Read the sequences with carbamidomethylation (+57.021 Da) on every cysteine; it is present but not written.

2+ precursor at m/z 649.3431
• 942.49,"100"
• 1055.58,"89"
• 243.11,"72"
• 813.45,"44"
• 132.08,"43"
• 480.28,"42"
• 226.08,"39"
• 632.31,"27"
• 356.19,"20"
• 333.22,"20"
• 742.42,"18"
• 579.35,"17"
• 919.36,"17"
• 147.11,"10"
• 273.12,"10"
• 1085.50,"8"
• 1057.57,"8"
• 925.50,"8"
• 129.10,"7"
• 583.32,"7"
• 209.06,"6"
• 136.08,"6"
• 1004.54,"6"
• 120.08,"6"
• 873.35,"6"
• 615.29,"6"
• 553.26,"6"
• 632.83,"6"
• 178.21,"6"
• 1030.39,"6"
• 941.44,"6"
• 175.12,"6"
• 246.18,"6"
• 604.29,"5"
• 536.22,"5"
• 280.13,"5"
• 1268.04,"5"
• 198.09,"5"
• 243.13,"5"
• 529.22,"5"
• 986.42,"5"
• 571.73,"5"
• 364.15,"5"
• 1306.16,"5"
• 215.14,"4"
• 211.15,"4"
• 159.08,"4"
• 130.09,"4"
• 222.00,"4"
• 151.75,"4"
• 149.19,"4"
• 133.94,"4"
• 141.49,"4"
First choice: NQLEAYVFSVK, confident, 99%
PTMs: none
Formula: C60H92N14O18
Theoretical neutral mass: 1296.6714 Da
Precursor error: +0.2 ppm
Share of listed intensity explained: 67%
Bonds covered: 9 of 10
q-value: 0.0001
Order not fixed by the main ion series: N1-Q2
Peaks accounted for:
• 942.49,"100" = y8
• 1055.58,"89" = y9
• 243.11,"72" = b2
• 813.45,"44" = y7
• 132.08,"43" = unassigned
• 480.28,"42" = y4
• 226.08,"39" = b2-NH3
• 632.31,"27" = unassigned
• 356.19,"20" = b3
• 333.22,"20" = y3
• 742.42,"18" = y6
• 579.35,"17" = y5
• 919.36,"17" = unassigned
• 147.11,"10" = y1
• 273.12,"10" = unassigned
• 1085.50,"8" = unassigned
• 1057.57,"8" = unassigned
• 925.50,"8" = unassigned
• 129.10,"7" = y1-H2O
• 583.32,"7" = y10-H2O^2
• 209.06,"6" = unassigned
• 136.08,"6" = immonium Y
• 1004.54,"6" = unassigned
• 120.08,"6" = immonium F
• 873.35,"6" = unassigned
• 615.29,"6" = unassigned
• 553.26,"6" = unassigned
• 632.83,"6" = unassigned
• 178.21,"6" = unassigned
• 1030.39,"6" = unassigned
• 941.44,"6" = unassigned
• 175.12,"6" = unassigned
• 246.18,"6" = y2
• 604.29,"5" = unassigned
• 536.22,"5" = unassigned
• 280.13,"5" = unassigned
• 1268.04,"5" = unassigned
• 198.09,"5" = unassigned
• 243.13,"5" = int(LE)
• 529.22,"5" = unassigned
• 986.42,"5" = unassigned
• 571.73,"5" = unassigned
• 364.15,"5" = int(EAY)
• 1306.16,"5" = unassigned
• 215.14,"4" = int(LE-CO)
• 211.15,"4" = unassigned
• 159.08,"4" = unassigned
• 130.09,"4" = y1-NH3
• 222.00,"4" = unassigned
• 151.75,"4" = unassigned
• 149.19,"4" = unassigned
• 133.94,"4" = unassigned
• 141.49,"4" = unassigned

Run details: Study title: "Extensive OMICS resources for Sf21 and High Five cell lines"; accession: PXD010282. The study covers Spodoptera frugiperda and Trichoplusia ni. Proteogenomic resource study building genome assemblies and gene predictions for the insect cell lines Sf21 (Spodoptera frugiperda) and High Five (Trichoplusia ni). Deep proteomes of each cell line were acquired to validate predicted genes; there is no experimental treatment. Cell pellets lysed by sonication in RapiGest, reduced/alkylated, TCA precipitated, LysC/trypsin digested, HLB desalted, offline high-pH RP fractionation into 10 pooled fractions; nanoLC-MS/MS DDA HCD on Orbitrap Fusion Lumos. Sample conditions: strain: High Five; material: cells; extract: tryptic peptides, high pH reversed-phase prefractionated; method: MaxQuant Andromeda peak list, HCD FTMS. Protease for the digest: trypsin. Multiply charged fragments may be listed at their singly charged m/z, since the data were charge-deconvoluted.